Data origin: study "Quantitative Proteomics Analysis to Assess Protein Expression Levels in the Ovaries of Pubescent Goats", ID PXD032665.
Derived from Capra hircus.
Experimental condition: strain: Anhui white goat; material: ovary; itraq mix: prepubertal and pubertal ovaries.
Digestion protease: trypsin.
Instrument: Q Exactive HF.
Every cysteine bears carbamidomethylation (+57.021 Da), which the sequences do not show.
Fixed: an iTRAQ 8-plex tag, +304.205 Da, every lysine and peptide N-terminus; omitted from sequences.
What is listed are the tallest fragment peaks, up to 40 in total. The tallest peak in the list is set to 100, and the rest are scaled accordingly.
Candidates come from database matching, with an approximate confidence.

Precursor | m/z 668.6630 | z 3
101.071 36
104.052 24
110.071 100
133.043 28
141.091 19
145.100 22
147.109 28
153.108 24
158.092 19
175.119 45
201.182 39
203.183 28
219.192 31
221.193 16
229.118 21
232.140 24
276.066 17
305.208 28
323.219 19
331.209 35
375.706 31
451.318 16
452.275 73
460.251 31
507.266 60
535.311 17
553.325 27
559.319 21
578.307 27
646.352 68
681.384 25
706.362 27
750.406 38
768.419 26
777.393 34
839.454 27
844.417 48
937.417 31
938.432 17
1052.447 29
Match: FTQSALDCMSVEVGR [99%]
Formula: C77[13C]7H138N23[15N]O28S2 | Calculated monoisotopic mass: 2002.9759 Da | Intensity explained: 54% | Backbone bonds with an ion: 14 of 14 | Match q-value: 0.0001 | From protein: Dynactin subunit 1 (DCTN1, A0A8C2REF9) | Residues: 752-766 | Species: Capra hircus | Order not shown by the fragments: none
Interpreted peaks: {"452.275": "b1", "646.352": "y6", "175.119": "y1", "750.406": "b4-H2O", "101.071": "Imm-Q", "331.209": "y3", "777.393": "y7", "460.251": "y4", "937.417": "y8", "1052.447": "y9", "133.043": "Imm-C(cam)", "839.454": "b5", "553.325": "b2", "768.419": "b4", "681.384": "b3", "232.140": "y2", "104.052": "Imm-M", "559.319": "y5", "229.118": "int LD", "158.092": "y1-NH3", "276.066": "int DC", "535.311": "b2-H2O"}